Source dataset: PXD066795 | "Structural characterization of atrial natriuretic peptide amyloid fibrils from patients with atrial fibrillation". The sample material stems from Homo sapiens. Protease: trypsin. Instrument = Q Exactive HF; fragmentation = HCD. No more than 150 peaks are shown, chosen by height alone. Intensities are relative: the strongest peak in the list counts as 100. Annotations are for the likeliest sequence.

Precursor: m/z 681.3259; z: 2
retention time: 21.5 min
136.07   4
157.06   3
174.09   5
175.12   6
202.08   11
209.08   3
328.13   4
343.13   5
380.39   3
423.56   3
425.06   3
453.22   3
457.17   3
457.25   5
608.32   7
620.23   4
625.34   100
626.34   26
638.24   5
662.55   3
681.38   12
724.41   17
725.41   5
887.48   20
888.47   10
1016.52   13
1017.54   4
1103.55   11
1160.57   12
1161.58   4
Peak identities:
175.12 y1 +R
457.25 y4 +GPQ
625.34 y6 +PA
724.41 y7 +V
887.48 y8 +Y
1016.52 y9 +E
1103.55 y10 +S
1160.57 y11 +G
202.08 b2 +NS
638.24 b6
608.32 y6-NH3
328.13 b4-H2O
457.17 b5-H2O
620.23 b6-H2O
174.09 a2
136.07 imm. Y
626.34 y6 13C
725.41 y7 13C
888.47 y8 13C
1161.58 y11 13C
Sequence: NSGSEYVPAGPQR [very strong]
Formula: C57H88N18O21; Calculated mass: 1360.6371 Da; Error: +0.1 ppm; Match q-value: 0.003; Precursor neutral mass: 1360.637 Da; Specificity: one end was not made by the enzyme; Stretches of unproven order: N1-S2, P8-A9, G10-Q12